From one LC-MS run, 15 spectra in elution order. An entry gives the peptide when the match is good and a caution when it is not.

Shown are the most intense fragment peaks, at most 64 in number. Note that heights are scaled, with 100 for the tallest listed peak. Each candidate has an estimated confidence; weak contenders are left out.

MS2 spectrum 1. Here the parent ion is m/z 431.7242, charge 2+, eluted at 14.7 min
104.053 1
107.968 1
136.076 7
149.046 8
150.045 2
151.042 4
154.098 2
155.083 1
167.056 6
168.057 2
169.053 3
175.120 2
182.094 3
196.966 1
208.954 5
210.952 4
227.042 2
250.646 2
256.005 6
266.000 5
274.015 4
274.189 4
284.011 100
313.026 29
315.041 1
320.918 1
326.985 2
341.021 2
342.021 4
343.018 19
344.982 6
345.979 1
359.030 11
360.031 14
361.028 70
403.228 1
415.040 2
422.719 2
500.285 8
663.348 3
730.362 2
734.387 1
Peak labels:
mz,ion
175.12,y1
274.19,y2
403.23,y3
500.29,y4
250.65,y4 2+
663.35,y5
734.39,y6
182.09,b2-H2O
422.72,prec-H2O 2+
136.08,imm. Y
Potential peptides:
1. QAYPEVR - very likely
Calculated mass: 861.4345 Da
Bonds covered: 6 of 6
Observed mass: 861.434 Da
Stretches of unproven order: none

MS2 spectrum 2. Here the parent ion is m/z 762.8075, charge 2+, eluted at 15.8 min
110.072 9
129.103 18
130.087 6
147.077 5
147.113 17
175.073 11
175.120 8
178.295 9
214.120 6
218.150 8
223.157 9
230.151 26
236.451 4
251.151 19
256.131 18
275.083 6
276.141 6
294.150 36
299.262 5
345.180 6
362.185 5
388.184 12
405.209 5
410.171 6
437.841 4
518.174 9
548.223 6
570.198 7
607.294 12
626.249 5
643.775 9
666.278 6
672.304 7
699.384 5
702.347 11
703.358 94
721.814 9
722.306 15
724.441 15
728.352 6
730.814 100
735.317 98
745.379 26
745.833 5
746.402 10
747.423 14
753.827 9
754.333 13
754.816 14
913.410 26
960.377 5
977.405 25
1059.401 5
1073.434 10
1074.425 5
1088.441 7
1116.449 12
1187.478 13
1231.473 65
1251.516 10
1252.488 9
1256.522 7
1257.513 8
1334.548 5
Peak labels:
mz,ion
147.11,y1
294.15,y2
977.41,y8
626.25,y10 2+
175.07,b2
388.18,b4
548.22,b5
1231.47,b11
129.10,y1-H2O
130.09,y1-NH3
230.15,y2-CH4SO
276.14,y2-H2O
913.41,y8-CH4SO
960.38,y8-NH3
1073.43,y9-CH4SO
1187.48,y10-CH4SO
256.13,b3-H2O
147.08,a2
730.81,prec-CH4SO 2+
Potential peptides:
1. SSVNC[Carbamidomethyl]PFSSQDM[Oxidation]K, carrying a sodium ion in place of a proton (+21.982 Da) at an undetermined site - very likely
Observed mass: 1523.600 Da

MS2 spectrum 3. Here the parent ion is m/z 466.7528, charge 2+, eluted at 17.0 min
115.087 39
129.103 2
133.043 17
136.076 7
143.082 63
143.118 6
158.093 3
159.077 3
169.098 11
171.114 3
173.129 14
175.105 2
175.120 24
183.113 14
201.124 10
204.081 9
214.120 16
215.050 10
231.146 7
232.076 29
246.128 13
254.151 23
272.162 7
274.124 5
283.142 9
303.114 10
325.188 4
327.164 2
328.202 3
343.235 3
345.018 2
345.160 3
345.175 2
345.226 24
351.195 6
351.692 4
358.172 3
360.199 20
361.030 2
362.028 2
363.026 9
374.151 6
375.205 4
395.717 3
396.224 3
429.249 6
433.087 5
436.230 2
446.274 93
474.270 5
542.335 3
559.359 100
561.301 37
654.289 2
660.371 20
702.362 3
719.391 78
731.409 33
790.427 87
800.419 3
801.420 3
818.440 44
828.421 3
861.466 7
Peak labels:
mz,ion
175.12,y1
345.23,y3
446.27,y4
559.36,y5
719.39,y6
360.20,y6 2+
790.43,y7
395.72,y7 2+
861.47,y8
143.08,b2
214.12,b3
374.15,b4
158.09,y1-NH3
328.20,y3-NH3
429.25,y4-NH3
542.34,y5-NH3
702.36,y6-NH3
351.20,y6-H2O 2+
115.09,a2
143.12,int GL-CO
159.08,int TG
171.11,int GL
204.08,int AC[Carbamidomethyl]-CO
232.08,int AC[Carbamidomethyl]
246.13,int C[Carbamidomethyl]I-CO
254.15,int ITG-H2O
272.16,int ITG
274.12,int C[Carbamidomethyl]I
303.11,int AAC[Carbamidomethyl]
345.16,int AC[Carbamidomethyl]I
133.04,imm. C(cam)
Potential peptides:
1. AAAC[Carbamidomethyl]ITGLR - near certain
Calculated mass: 931.4909 Da
Bonds covered: 7 of 8
Observed mass: 931.491 Da
Stretches of unproven order: G7-L8

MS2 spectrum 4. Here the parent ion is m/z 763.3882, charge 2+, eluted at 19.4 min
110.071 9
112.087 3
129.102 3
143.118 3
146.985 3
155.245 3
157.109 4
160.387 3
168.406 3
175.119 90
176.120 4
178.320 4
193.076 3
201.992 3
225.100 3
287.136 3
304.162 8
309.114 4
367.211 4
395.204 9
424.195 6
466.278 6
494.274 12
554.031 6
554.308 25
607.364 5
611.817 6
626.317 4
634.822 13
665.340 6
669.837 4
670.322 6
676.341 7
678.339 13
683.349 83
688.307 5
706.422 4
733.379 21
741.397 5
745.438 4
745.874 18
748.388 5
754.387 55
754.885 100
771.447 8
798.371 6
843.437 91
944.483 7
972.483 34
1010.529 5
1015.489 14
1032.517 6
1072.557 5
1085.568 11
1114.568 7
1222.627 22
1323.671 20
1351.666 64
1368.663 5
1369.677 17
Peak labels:
mz,ion
175.12,y1
304.16,y2
554.31,y4
683.35,y5
1032.52,y8
634.82,y10 2+
678.34,y11 2+
395.20,b4
494.27,b5
607.36,b6
706.42,b7
843.44,b8
972.48,b9
1085.57,b10
1222.63,b11
611.82,b11 2+
1351.67,b12
676.34,b12 2+
157.11,y1-H2O
287.14,y2-NH3
424.20,y3-NH3
665.34,y5-H2O
1015.49,y8-NH3
1114.57,y9-NH3
626.32,y10-NH3 2+
669.84,y11-NH3 2+
143.12,a2
367.21,a4
466.28,a5
944.48,a9
1323.67,a12
754.39,prec-H2O 2+
754.89,prec-NH3 2+
225.10,int SH
110.07,imm. H
112.09,imm. R-NH3
176.12,y1 M+1
Potential peptides:
1. GISHVIVDEIHER with a sodium ion in place of a proton (+21.982 Da); the site is not settled - very likely
Observed mass: 1524.762 Da

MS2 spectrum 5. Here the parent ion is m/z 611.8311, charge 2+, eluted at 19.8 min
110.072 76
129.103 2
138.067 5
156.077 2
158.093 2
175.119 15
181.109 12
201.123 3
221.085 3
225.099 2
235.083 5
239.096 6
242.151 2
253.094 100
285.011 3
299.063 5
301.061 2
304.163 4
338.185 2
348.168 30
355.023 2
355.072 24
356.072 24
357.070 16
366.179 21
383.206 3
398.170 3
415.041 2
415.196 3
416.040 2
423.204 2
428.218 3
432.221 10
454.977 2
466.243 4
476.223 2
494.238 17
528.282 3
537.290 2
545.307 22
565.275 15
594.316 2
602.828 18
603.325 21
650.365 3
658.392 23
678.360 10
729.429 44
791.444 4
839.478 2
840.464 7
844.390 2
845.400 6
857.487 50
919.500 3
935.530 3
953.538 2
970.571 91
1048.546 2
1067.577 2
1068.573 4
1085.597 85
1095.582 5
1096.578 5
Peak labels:
mz,ion
175.12,y1
304.16,y2
432.22,y3
545.31,y4
658.39,y5
729.43,y6
857.49,y7
970.57,y8
1085.60,y9
253.09,b2
366.18,b3
494.24,b4
565.28,b5
678.36,b6
791.44,b7
919.50,b8
1048.55,b9
158.09,y1-NH3
415.20,y3-NH3
528.28,y4-NH3
839.48,y7-H2O
840.46,y7-NH3
953.54,y8-NH3
1068.57,y9-NH3
235.08,b2-H2O
348.17,b3-H2O
476.22,b4-H2O
225.10,a2
338.19,a3
466.24,a4
650.37,a6
602.83,prec-H2O 2+
603.33,prec-NH3 2+
242.15,int LQ
428.22,int DLQA
110.07,imm. H
Potential peptides:
1. HDLQAILQER - near certain
Calculated mass: 1221.6466 Da
Bonds covered: 9 of 9
Observed mass: 1221.648 Da
Stretches of unproven order: none

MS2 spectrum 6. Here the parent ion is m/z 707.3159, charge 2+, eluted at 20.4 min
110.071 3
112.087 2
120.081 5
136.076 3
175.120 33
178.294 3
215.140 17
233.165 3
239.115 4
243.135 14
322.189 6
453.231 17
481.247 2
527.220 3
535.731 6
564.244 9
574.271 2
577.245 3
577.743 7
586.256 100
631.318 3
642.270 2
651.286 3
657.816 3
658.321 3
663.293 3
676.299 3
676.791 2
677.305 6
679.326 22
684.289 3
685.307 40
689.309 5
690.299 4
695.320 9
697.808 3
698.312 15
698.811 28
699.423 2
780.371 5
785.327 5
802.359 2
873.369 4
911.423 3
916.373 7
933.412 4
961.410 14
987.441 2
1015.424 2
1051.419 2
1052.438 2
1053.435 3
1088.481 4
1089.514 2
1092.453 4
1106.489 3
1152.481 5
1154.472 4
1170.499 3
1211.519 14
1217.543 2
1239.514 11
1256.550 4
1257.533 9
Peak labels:
mz,ion
175.12,y1
322.19,y2
453.23,y3
802.36,y6
535.73,y8 2+
586.26,y9 2+
243.14,b2
481.25,b4
961.41,b8
1092.45,b9
1239.51,b10
785.33,y6-NH3
916.37,y7-NH3
1052.44,y8-H2O
1053.44,y8-NH3
527.22,y8-NH3 2+
1154.47,y9-NH3
577.25,y9-H2O 2+
577.74,y9-NH3 2+
642.27,y10-NH3 2+
695.32,b6-H2O
215.14,a2
933.41,a8
1211.52,a10
698.31,prec-H2O 2+
698.81,prec-NH3 2+
239.12,int TH
110.07,imm. H
112.09,imm. R-NH3
120.08,imm. F
Potential peptides:
1. LETHMTPEMFR, carrying a sodium ion in place of a proton (+21.982 Da) at an undetermined site - very likely
Observed mass: 1412.617 Da

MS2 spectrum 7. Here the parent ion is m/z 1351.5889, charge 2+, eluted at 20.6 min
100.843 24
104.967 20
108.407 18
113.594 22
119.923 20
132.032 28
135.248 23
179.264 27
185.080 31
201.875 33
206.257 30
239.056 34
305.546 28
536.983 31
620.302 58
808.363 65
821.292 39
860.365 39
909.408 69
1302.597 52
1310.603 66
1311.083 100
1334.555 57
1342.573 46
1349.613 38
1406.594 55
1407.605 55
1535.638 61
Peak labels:
mz,ion
620.30,y6
808.36,y8
909.41,y9
1406.59,y13
1535.64,y14
1342.57,prec-NH3 2+
1407.61,y13 M+1
Potential peptides:
1. QKFM[Oxidation]C[Carbamidomethyl]EVQVEGYNYTGMGNSTNK as its M+1 isotope - toss-up
Observed mass: 2701.163 Da (M+1 peak)

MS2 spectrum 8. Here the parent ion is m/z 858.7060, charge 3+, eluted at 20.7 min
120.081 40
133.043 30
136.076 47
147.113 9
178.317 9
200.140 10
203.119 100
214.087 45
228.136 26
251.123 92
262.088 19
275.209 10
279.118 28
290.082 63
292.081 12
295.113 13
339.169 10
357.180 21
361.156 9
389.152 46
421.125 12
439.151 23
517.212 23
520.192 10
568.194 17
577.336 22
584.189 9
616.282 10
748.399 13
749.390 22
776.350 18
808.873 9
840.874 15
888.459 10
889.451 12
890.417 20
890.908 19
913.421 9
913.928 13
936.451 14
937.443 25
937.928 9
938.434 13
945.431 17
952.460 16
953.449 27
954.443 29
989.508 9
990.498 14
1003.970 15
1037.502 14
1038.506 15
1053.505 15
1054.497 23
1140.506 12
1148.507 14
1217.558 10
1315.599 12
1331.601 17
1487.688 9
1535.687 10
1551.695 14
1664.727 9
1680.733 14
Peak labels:
mz,ion
147.11,y1
275.21,y2
577.34,y5
749.39,y7
953.45,y9
1054.50,y10
1217.56,y11
1331.60,y12
1551.70,y14
776.35,y14 2+
1680.73,y15
840.87,y15 2+
890.42,y16 2+
954.44,y17 2+
1003.97,y18 2+
1148.51,y20 2+
279.12,b2
439.15,b3
568.19,b4
889.45,y9-CH4SO
990.50,y10-CH4SO
1487.69,y14-CH4SO
808.87,y15-CH4SO 2+
945.43,y17-H2O 2+
251.12,a2
200.14,int VQ-CO
228.14,int VQ
262.09,int GM[Oxidation]G
290.08,int C[Carbamidomethyl]E
292.08,int MC[Carbamidomethyl]
339.17,int EVQ-H2O
357.18,int EVQ
389.15,int C[Carbamidomethyl]EV
421.13,int MC[Carbamidomethyl]E
517.21,int C[Carbamidomethyl]EVQ
520.19,int MC[Carbamidomethyl]EV
120.08,imm. F
133.04,imm. C(cam)
136.08,imm. Y
Potential peptides:
1. FMC[Carbamidomethyl]EVQVEGYNYTGM[Oxidation]GN[Deamidated]STNKK - likely
2. FMC[Carbamidomethyl]EVQVEGYN[Deamidated]YTGM[Oxidation]GNSTNKK - long shot
Observed mass: 2573.096 Da

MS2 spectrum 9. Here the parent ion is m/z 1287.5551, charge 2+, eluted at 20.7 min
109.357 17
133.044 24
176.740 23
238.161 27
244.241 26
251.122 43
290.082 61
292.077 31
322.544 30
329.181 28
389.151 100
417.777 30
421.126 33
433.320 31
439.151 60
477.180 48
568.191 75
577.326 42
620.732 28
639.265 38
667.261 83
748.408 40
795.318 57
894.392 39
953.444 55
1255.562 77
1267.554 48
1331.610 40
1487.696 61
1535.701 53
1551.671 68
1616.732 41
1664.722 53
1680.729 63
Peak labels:
mz,ion
577.33,y5
953.44,y9
1331.61,y12
1551.67,y14
1680.73,y15
439.15,b3
568.19,b4
667.26,b5
795.32,b6
894.39,b7
1616.73,y15-CH4SO
251.12,a2
639.27,a5
1255.56,prec-CH4SO 2+
389.15,int C[Carbamidomethyl]EV
421.13,int MC[Carbamidomethyl]E
133.04,imm. C(cam)
Potential peptides:
1. FMC[Carbamidomethyl]EVQVEGYNYTGM[Oxidation]GN[Deamidated]STNKK - likely
Observed mass: 2573.096 Da

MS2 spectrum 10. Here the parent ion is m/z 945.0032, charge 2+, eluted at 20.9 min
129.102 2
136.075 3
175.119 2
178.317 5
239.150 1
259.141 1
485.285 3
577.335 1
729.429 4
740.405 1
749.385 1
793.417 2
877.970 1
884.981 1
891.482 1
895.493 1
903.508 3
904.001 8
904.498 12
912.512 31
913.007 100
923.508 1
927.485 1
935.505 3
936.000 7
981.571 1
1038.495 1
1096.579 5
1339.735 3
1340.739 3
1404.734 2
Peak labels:
mz,ion
175.12,y1
793.42,y7
1404.73,y14
485.29,b4
740.41,b7
1096.58,b11
259.14,y2-NH3
729.43,y7-CH4SO
913.01,prec-CH4SO 2+
936.00,prec-H2O 2+
Potential peptides:
1. QISRPSAAGIN[Deamidated]LM[Oxidation]IGSTR - toss-up
Observed mass: 1887.992 Da

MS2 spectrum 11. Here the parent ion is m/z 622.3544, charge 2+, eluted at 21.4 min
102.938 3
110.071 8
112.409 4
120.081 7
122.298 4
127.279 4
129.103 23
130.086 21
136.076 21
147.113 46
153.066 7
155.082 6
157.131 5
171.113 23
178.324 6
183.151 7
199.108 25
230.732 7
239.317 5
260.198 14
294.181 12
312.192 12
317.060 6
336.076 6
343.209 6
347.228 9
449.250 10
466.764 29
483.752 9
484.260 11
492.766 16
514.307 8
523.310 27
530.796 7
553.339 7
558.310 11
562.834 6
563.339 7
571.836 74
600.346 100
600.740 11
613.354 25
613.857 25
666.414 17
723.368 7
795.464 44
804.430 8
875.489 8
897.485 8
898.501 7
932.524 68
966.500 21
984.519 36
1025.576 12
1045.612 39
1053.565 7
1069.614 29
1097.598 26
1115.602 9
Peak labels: nothing assigned
Potential peptides: no confident match
Observed mass: 1242.694 Da

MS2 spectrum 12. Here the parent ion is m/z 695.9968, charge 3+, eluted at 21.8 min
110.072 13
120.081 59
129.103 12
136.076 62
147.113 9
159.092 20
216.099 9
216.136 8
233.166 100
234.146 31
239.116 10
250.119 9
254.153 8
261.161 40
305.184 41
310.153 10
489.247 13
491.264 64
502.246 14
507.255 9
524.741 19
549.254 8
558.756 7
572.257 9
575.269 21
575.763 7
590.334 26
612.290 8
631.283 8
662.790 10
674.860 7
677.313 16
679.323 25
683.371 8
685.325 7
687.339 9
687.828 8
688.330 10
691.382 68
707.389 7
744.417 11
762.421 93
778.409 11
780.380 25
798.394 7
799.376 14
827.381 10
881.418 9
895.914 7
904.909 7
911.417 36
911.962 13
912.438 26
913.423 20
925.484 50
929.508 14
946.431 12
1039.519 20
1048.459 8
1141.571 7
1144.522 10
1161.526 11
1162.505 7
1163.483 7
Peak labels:
mz,ion
147.11,y1
234.15,y2
305.18,y3
491.26,y4
590.33,y5
691.38,y6
762.42,y7
925.48,y8
1039.52,y9
827.38,y14 2+
913.42,y16 2+
261.16,b2
685.33,b6
799.38,b7
662.79,b11 2+
129.10,y1-H2O
216.14,y2-H2O
744.42,y7-H2O
881.42,y16-CH4SO 2+
904.91,y16-NH3 2+
572.26,b10-H2O 2+
233.17,a2
216.10,int TN
310.15,int TAH
110.07,imm. H
120.08,imm. F
136.08,imm. Y
159.09,imm. W
Potential peptides:
1. LFTAHN[Deamidated]NM[Oxidation]TNYATVWASK - likely
2. LFTAHNN[Deamidated]M[Oxidation]TNYATVWASK - long shot
Observed mass: 2084.969 Da

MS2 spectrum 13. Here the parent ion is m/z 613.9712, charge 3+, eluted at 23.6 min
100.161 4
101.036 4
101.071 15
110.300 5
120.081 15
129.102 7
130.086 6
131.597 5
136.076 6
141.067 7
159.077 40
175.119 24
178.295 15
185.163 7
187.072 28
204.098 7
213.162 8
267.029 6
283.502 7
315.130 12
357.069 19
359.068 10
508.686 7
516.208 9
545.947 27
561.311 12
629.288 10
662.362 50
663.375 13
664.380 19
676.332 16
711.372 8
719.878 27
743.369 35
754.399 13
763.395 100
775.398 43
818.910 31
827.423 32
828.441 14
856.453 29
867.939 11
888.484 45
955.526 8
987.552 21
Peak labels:
mz,ion
175.12,y1
664.38,y5
662.36,y11 2+
719.88,y12 2+
763.40,y13 2+
827.42,y14 2+
187.07,b2
315.13,b3
711.37,y12-NH3 2+
818.91,y14-NH3 2+
159.08,a2
213.16,int LV
101.07,imm. Q
120.08,imm. F
136.08,imm. Y
Potential peptides:
1. DAQSN[Deamidated]AARDFVNYLVR - very likely
Calculated mass: 1838.8911 Da
Bonds covered: 6 of 15
Observed mass: 1838.892 Da
Stretches of unproven order: D1-A2, A6-V11, N12-V15

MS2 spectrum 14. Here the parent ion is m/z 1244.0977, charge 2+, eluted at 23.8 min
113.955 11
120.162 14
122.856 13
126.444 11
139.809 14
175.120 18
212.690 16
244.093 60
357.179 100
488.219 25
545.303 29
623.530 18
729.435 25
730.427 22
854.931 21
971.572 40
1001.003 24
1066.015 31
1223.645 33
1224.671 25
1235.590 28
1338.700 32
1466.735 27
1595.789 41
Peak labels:
mz,ion
175.12,y1
545.30,y4
729.44,y6
971.57,y8
1223.65,y10
1466.74,y12
1595.79,y13
854.93,y14 2+
1066.02,y17 2+
244.09,b2
357.18,b3
488.22,b4
1235.59,prec-NH3 2+
Potential peptides:
1. NELMYQLEQDHDLQ[Deamidated]AILQER - very likely
Calculated mass: 2486.1748 Da
Bonds covered: 11 of 19
Observed mass: 2486.181 Da
Stretches of unproven order: N1-E2, Y5-Q6, Q9-D10, H11-D12, L13-Q14, A15-I16, L17-E19

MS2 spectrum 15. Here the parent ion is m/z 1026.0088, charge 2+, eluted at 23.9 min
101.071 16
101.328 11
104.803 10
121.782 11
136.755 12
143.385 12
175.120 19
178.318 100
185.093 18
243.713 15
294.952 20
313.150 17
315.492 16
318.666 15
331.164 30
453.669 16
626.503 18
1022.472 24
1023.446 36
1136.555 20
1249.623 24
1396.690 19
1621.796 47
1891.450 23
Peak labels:
mz,ion
175.12,y1
1023.45,y8
1249.62,y10
1396.69,y11
1621.80,y13
331.16,b3
185.09,b2-H2O
313.15,b3-H2O
101.07,imm. Q
Potential peptides:
1. TTQVPQFILDDFIQ[Deamidated]NDR - toss-up
2. TTQVPQFILDDFIQN[Deamidated]DR - long shot
Observed mass: 2050.003 Da

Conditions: The origin of the sample is Homo sapiens. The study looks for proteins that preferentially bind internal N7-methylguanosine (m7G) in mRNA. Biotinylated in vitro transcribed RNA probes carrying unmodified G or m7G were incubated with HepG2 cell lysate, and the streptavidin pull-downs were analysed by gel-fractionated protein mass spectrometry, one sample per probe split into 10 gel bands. The proteins had been digested by trypsin. The instrument was Orbitrap Fusion Lumos.